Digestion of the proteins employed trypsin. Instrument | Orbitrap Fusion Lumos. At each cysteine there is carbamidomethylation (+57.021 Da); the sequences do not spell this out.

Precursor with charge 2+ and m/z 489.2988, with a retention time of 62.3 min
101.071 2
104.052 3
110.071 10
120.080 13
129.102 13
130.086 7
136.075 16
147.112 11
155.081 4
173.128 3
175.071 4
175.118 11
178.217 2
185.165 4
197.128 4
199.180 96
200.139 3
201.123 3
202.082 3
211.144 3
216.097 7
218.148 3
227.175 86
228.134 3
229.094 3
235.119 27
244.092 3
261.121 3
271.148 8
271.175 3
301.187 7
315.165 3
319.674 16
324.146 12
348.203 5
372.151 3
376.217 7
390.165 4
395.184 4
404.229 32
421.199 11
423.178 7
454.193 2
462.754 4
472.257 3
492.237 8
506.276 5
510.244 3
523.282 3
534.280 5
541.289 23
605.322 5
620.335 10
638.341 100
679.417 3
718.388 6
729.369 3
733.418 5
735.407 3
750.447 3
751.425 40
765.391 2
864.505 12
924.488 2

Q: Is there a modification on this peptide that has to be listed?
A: No.

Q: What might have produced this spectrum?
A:
- LLLPHWAK	0.99

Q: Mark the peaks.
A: 147.11 -> y1 | 218.15 -> y2 | 404.23 -> y3 | 541.29 -> y4 | 271.15 -> y4²⁺ | 638.34 -> y5 | 319.67 -> y5²⁺ | 751.43 -> y6 | 376.22 -> y6²⁺ | 864.51 -> y7 | 227.18 -> b2 | 129.10 -> y1-H2O | 130.09 -> y1-NH3 | 200.14 -> y2-H2O | 201.12 -> y2-NH3 | 199.18 -> a2 | 211.14 -> LP internal | 235.12 -> PH internal | 324.15 -> HW internal | 348.20 -> LPH internal | 395.18 -> HWA internal | 421.20 -> PHW internal | 492.24 -> PHWA internal | 534.28 -> LPHW internal | 110.07 -> immonium H